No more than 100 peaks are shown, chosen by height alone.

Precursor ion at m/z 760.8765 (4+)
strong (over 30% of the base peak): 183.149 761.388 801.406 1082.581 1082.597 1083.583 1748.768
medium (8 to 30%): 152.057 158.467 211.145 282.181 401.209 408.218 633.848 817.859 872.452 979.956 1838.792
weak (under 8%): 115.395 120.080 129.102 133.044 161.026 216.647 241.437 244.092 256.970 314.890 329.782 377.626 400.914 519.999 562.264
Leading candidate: AGFSKIHLDASMSC(cam)AGDPIPLAPETVAER
Estimated probability: 0.60
Competing matches: -
Ions assigned:
- b17, 1748.77
- y7, 801.41
- y10, 1082.58
- y10 isotope, 1083.58
- int. PI-28, 183.15
- b19^2+, 979.96
- int. PLA, 282.18
- y7^2+, 401.21
- y8, 872.45
- int. PI, 211.15
- immonium F, 120.08
- immonium C(cam), 133.04
- int. AGD, 244.09

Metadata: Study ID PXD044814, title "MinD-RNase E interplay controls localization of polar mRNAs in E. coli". The sample analysed here came from Escherichia coli. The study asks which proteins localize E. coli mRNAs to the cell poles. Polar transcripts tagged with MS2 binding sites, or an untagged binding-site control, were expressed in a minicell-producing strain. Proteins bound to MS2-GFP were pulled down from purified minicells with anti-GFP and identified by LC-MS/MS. Recorded for this sample: strain: chi1488 (minicell-producing); material: minicells (cell poles); extract: anti-GFP pull-down of MS2-GFP-bound RNA, on-bead tryptic digest. The proteins were cleaved with trypsin. The mass spectrometer used for acquisition was Q Exactive Plus. Multiply charged fragments may be listed at their singly charged m/z, since the data were charge-deconvoluted.